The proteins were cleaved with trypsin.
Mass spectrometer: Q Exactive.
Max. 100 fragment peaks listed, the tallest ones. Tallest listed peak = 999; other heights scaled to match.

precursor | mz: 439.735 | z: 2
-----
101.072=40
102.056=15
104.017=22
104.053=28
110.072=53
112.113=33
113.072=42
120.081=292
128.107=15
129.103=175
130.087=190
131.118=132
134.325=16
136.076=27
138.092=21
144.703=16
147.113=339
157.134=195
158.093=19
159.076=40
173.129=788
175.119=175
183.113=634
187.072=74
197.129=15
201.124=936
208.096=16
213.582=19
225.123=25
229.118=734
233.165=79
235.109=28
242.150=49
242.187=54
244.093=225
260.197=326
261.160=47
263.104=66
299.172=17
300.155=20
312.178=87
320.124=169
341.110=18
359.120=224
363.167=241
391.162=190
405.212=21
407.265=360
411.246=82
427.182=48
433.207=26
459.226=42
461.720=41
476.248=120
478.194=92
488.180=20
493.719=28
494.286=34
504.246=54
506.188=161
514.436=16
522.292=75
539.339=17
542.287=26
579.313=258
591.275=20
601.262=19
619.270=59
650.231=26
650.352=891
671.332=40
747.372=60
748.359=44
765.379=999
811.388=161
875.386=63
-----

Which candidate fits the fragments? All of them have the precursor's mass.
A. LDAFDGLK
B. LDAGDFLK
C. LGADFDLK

It's B: LDAGDFLK.

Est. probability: 0.99
Fragment annotation: y7 at 765.379, a2 at 201.124, y6 at 650.352, b2 at 229.118, y3 at 407.265, y1 at 147.113, y2 at 260.197, immonium F at 120.081, y5 at 579.313, DAG internal at 244.093, DAGD internal at 359.120, AGDF internal at 391.162, y1-NH3 at 130.087, y1-H2O at 129.103, GDF internal at 320.124, FL-CO internal at 233.165, y4 at 522.292, DA internal at 187.072, DF internal at 263.104, y7-H2O at 747.372, b6 at 619.270, y2-H2O at 242.187, FL internal at 261.160, DA-CO internal at 159.076, DF-CO internal at 235.109, GDFL internal at 433.207, a6 at 591.275, b3 at 300.155, b6-H2O at 601.262